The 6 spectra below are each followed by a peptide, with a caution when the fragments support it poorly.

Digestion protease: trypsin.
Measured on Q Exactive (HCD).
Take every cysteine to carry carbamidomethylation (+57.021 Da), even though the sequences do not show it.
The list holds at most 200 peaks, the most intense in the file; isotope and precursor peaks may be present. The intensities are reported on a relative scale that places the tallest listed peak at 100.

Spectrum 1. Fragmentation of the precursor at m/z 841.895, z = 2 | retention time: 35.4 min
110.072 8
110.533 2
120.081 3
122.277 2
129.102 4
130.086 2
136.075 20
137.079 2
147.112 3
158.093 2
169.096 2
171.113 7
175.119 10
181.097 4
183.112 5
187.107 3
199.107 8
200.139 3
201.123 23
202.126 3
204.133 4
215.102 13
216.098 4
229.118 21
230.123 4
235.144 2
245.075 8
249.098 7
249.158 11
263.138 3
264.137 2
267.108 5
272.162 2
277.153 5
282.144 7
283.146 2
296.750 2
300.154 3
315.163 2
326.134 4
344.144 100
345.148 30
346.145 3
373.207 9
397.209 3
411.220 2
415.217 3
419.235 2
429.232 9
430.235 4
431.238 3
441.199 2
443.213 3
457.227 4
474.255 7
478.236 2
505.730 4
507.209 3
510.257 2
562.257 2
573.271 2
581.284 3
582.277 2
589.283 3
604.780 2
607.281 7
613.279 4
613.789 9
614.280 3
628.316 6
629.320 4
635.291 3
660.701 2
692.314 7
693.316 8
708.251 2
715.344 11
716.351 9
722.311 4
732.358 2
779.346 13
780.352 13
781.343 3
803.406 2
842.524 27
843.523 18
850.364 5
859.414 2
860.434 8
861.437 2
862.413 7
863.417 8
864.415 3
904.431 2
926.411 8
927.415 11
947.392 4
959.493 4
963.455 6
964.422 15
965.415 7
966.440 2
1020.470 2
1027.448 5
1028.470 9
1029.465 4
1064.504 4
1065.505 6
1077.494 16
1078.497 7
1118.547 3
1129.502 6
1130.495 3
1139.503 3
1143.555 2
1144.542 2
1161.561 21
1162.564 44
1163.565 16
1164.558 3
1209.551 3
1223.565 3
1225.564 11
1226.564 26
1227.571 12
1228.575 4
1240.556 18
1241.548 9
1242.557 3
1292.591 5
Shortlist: {"LDDLPTTFSGGM[+15.9949]QQR picked at isotope +1": "90%", "IDDLPTTFSGGM[+15.9949]QQR picked at isotope +1": "5%"}
Elemental formula: C70H112N20O26S
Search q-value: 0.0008
Measured neutral mass: 1681.775 Da (M+1 peak)
Matched peaks, assuming the first: imm F (120.081); y1-17 (158.093); y1 (175.119); a2 (201.123); a2 13C (202.126); b2 (229.118); b2 13C (230.123); int(PTT-18) (282.144); int(PTT-18) 13C (283.146); int(PTT) (300.154); b3-18 (326.134); b3 (344.144); b3 13C (345.148); a4 (429.232); a4 13C (430.235); int(DDLP) (441.199); b4 (457.227); y11-64(2+) (581.284); y11-17(2+) (604.780); y11(2+) (613.279); y6-64 (628.316); y6-64 13C (629.320); y5 (635.291); y6 (692.314); y6 13C (693.316); y7-64 (715.344); y7-64 13C (716.351); y7 (779.346); y7 13C (780.352); y8-64 (862.413); y8-64 13C (863.417); y8-64 13C2 (864.415); y8 (926.411); y8 13C (927.415); y9-64 (963.455); y9 (1027.448); y10-64 (1064.504); y10-64 13C (1065.505); y11-64 (1161.561); y11-64 13C (1162.564); y11-64 13C2 (1163.565); y11 (1225.564); y11 13C (1226.564); y11 13C2 (1227.571); y11 13C3 (1228.575)

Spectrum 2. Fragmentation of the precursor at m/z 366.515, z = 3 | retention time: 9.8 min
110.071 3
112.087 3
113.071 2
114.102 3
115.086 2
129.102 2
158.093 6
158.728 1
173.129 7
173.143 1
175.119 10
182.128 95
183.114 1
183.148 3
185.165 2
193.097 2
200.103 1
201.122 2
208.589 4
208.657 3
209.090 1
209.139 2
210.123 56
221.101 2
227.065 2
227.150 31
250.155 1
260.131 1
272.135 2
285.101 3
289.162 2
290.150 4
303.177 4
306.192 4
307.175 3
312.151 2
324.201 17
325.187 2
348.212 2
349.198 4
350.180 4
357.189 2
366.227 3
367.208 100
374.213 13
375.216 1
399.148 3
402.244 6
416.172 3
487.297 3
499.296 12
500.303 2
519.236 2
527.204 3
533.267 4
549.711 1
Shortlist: {"M[+15.9949]HNQAPINR picked at isotope +1": "85%"}
Elemental formula: C44H73N17O14S
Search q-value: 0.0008
Measured neutral mass: 1096.523 Da (M+1 peak)
Matched peaks: imm H (110.071); imm R-17 (112.087); y1-17 (158.093); y1 (175.119); y4(2+) (250.155); y2-17 (272.135); b2 (285.101); y2 (289.162); b3 (399.148); y3 (402.244); y4 (499.296); y4 13C (500.303); b4 (527.204)

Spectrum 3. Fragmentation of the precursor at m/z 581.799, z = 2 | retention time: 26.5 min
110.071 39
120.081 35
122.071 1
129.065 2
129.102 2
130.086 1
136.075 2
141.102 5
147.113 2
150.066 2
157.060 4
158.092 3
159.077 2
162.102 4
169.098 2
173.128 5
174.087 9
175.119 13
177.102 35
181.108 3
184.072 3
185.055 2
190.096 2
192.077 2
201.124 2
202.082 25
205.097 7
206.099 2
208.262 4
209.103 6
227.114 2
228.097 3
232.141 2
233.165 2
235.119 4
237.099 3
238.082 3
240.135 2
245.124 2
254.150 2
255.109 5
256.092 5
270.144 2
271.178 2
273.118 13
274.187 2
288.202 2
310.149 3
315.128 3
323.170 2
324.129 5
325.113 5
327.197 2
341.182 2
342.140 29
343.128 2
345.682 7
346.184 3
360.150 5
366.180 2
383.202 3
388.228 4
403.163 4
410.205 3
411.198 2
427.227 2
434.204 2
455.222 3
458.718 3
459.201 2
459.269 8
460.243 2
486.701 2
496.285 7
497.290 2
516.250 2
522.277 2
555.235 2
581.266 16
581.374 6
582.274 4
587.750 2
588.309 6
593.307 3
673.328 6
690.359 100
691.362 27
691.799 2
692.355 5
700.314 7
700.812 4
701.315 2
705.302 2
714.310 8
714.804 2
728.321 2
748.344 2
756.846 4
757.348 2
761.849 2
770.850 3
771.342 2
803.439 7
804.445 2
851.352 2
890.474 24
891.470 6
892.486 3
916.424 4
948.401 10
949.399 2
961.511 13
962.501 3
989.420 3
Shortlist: {"NSASIPAAM[+31.9898]LR": "90%"}
Elemental formula: C47H83N15O17S
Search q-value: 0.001
Measured neutral mass: 1161.583 Da
Matched peaks: int(PA-28) (141.102); y1-17 (158.092); int(SA) (159.077); int(PA) (169.098); int(SI-28) (173.128); a2 (174.087); y1 (175.119); b2-18 (184.072); b2-17 (185.055); int(SI) (201.124); b2 (202.082); int(PAA) (240.135); a3 (245.124); b3-18 (255.109); b3-17 (256.092); y2-17 (271.178); b3 (273.118); y2 (288.202); b4-18 (342.140); b4-17 (343.128); y6(2+) (345.682); y6(2+) 13C (346.184); b4 (360.150); int(PAAM[+31.9898]) (403.163); y3-17 (434.204); b5-18 (455.222); int(PAAM[+31.9898]L) (516.250); y5 (593.307); y6-17 (673.328); y6 (690.359); y6 13C (691.362); y7 (803.439); y7 13C (804.445); y8 (890.474); y8 13C (891.470); y9 (961.511)

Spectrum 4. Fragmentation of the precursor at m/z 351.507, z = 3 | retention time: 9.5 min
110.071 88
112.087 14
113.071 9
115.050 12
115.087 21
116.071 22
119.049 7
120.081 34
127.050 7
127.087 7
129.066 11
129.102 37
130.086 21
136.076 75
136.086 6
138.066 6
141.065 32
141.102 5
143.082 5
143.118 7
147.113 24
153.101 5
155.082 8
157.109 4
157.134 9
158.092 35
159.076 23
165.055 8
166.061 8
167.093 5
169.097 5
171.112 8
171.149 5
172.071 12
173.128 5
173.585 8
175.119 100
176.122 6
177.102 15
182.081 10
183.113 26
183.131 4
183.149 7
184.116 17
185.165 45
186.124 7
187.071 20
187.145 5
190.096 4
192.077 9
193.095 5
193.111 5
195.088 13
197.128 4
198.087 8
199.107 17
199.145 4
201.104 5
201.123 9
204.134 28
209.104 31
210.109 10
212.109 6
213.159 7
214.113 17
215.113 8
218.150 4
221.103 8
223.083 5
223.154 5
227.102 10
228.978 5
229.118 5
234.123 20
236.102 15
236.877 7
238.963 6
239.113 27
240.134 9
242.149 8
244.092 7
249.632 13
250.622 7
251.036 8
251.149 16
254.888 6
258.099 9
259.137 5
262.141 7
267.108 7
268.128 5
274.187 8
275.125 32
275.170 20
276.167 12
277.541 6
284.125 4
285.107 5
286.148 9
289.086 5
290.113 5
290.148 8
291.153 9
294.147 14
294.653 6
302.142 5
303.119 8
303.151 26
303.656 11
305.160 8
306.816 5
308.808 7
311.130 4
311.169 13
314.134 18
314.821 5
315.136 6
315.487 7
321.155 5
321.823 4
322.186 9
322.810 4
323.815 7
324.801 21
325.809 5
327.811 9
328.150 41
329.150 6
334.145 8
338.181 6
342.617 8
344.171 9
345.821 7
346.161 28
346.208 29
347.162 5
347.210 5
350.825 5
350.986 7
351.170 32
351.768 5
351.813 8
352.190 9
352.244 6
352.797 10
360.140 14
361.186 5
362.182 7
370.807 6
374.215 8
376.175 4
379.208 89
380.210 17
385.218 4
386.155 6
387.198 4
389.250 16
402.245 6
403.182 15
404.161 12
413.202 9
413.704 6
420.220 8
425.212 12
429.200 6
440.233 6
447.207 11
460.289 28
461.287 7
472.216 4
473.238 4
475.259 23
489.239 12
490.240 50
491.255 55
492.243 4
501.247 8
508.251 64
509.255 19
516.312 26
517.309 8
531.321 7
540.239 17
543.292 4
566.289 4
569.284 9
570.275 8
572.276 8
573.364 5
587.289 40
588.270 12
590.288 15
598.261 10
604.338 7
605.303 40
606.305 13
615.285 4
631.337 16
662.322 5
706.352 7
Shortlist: {"AHHTPEGFR picked at isotope +1": "99%"}
Elemental formula: C46H66N16O13
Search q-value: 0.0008
Measured neutral mass: 1051.499 Da (M+1 peak)
Matched peaks: imm H (110.071); imm R-17 (112.087); imm F (120.081); y1-18 (157.109); y1-17 (158.092); b3(2+) (173.585); y1 (175.119); y1 13C (176.122); b2 (209.104); b2 13C (210.109); int(PEG) (284.125); y5-18(2+) (294.147); y2-17 (305.160); y2 (322.186); b3-18 (328.150); b3-18 13C (329.150); b3 (346.161); b3 13C (347.162); y3-17 (362.182); int(HHT) (376.175); y3 (379.208); y3 13C (380.210); y7-18(2+) (413.202); y7-18(2+) 13C (413.704); b4-18 (429.200); b4 (447.207); y4-18 (490.240); y4 (508.251); y4 13C (509.255); y5-18 (587.289); y5-17 (588.270); y5 (605.303); y5 13C (606.305); y6 (706.352)

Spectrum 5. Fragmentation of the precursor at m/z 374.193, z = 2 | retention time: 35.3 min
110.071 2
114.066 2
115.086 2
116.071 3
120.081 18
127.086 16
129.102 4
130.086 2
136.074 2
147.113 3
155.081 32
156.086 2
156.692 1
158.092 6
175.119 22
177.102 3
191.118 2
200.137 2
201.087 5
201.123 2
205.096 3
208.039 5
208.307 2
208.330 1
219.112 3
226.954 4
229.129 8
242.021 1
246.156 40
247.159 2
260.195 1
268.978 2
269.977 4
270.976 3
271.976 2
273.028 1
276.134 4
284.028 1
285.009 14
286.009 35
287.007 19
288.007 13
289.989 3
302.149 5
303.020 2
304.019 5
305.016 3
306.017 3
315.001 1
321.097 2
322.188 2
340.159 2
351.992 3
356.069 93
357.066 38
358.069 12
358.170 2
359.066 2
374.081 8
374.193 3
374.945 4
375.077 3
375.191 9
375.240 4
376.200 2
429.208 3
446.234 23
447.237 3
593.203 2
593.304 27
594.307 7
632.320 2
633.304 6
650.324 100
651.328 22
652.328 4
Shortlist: {"PGFAEAR": "98%"}
Elemental formula: C33H50N10O10
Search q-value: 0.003
Measured neutral mass: 746.371 Da
Matched peaks: imm F (120.081); a2 (127.086); b2 (155.081); b2 13C (156.086); y1-17 (158.092); y1 (175.119); int(GF-28) (177.102); int(FA-28) (191.118); int(AE) (201.087); int(GF) (205.096); int(FA) (219.112); y2-17 (229.129); y2 (246.156); y2 13C (247.159); int(GFA) (276.134); b3 (302.149); y3-17 (358.170); prec(2+) (374.193); y4-17 (429.208); y4 (446.234); y4 13C (447.237); y5 (593.304); y5 13C (594.307); y6-18 (632.320); y6-17 (633.304); y6 (650.324); y6 13C (651.328); y6 13C2 (652.328)

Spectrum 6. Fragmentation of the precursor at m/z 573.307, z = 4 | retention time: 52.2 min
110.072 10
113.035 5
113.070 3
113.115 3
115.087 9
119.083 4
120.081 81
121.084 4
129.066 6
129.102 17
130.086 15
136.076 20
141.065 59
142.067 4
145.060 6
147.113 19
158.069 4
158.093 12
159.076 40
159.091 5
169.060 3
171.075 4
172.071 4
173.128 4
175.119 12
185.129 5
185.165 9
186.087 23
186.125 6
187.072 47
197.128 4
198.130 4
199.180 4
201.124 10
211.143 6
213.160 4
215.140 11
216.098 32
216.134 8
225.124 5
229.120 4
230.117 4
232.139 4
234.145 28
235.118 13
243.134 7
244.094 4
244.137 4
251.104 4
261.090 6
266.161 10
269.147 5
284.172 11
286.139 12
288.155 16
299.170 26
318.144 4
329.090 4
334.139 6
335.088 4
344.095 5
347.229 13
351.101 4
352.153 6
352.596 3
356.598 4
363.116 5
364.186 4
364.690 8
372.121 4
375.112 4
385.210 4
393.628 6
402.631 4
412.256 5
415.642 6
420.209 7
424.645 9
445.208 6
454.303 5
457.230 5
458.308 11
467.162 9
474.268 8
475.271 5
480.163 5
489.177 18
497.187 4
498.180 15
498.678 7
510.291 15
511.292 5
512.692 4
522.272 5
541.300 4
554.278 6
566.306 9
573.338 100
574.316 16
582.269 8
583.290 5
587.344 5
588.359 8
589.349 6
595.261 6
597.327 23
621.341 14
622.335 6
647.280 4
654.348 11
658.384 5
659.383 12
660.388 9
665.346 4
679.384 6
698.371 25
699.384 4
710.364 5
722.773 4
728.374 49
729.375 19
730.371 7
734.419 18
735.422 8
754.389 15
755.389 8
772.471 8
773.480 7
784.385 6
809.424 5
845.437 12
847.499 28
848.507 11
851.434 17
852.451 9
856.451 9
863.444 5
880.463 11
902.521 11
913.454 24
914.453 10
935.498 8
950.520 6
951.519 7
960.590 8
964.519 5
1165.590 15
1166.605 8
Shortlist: {"TNVPHIFAIGDIVGQP[+15.9949]M[+15.9949]LAHK": "40%"}
Measured neutral mass: 2289.199 Da
Matched peaks: imm H (110.072); imm F (120.081); imm F 13C (121.084); y1-18 (129.102); y1-17 (130.086); y1 (147.113); b2 (216.098); y2-18 (266.161); y2 (284.172); int(IGD) (286.139); y6(2+) (364.690); int(GDIV) (385.210); y7-17(2+) (420.209); int(P[+15.9949]M[+15.9949]LA) (445.208); y8(2+) (457.230); int(PHIFA) (566.306); int(P[+15.9949]M[+15.9949]LAH) (582.269); b11(2+) (583.290); y6 (728.374); y6 13C (729.375); b7 (809.424); b8-17 (863.444); b8 (880.463); y8 (913.454); y8 13C (914.453); b11 (1165.590)